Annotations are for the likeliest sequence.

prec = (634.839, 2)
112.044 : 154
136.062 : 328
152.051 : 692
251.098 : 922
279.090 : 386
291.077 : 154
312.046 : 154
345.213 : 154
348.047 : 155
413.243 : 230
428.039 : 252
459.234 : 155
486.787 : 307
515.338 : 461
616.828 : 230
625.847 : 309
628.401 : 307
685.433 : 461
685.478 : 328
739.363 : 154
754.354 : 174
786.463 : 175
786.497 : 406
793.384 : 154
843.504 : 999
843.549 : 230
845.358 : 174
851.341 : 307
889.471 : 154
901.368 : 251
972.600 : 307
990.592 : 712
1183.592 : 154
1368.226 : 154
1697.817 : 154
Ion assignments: 515.338 y5+, 786.497 y8+, 990.592 y10+, 754.354 b7+, 486.787 y10-H2O++, 625.847 prec-H2O++
Candidate peptides:
- DYFGTGLGIAVR: probable, 90%
Monoisotopic mass: 1267.6561 Da; Backbone bonds with an ion: 3 of 11; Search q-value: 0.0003; Protein match: Putative ABC transporter arginine-binding protein 2 (artI, P30859); Protein's organism: Escherichia coli; Stretches of unproven order: D1-Y2, F3-G4, T5-L7, G8-R12

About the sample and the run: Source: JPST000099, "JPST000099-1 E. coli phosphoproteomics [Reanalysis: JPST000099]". The origin of the sample is Escherichia coli. Experimental condition: extract: phosphopeptide enrichment. The protease used was trypsin. Mass spectrometer: TripleTOF 5600.